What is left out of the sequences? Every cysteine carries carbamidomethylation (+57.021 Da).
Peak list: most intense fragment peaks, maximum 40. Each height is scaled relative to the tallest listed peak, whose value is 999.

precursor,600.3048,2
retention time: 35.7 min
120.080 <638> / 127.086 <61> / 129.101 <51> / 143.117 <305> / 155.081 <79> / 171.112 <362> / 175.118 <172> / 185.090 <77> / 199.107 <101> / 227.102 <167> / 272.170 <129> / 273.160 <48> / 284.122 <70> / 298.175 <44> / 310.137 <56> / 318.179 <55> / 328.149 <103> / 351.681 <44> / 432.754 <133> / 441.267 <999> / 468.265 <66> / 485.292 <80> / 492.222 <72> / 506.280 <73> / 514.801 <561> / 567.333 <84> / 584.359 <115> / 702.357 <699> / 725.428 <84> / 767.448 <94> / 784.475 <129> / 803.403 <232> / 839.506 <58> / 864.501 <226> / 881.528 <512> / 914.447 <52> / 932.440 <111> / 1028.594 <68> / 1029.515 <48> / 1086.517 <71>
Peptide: LGPETPLAMDR (prob. 99%)
Mods: none; Mass error: -5.5 ppm; Matched intensity: 32%; Bonds covered: 7 of 10; Protein match: Intestinal-type alkaline phosphatase (ALPI, P09923); Precursor neutral mass: 1198.595 Da; Residues whose order the peaks leave open: P6-L7, A8-D10
Ions assigned: 175.118 is y1, 492.222 is y4, 702.357 is y6, 351.681 is y6++, 803.403 is y7, 932.440 is y8, 1086.517 is y10, 171.112 is b2, 143.117 is a2, 284.122 is GPE internal, 310.137 is PET-H2O internal, 328.149 is PET internal

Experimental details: The material is from Homo sapiens. Sample conditions: strain: A549; material: cell lysate immunoprecipitate; genotype: FGFR3 overexpression; extract: anti-FLAG immunoprecipitation. Protease: trypsin. The spectra come from Orbitrap Exploris 480, and fragmentation was by HCD.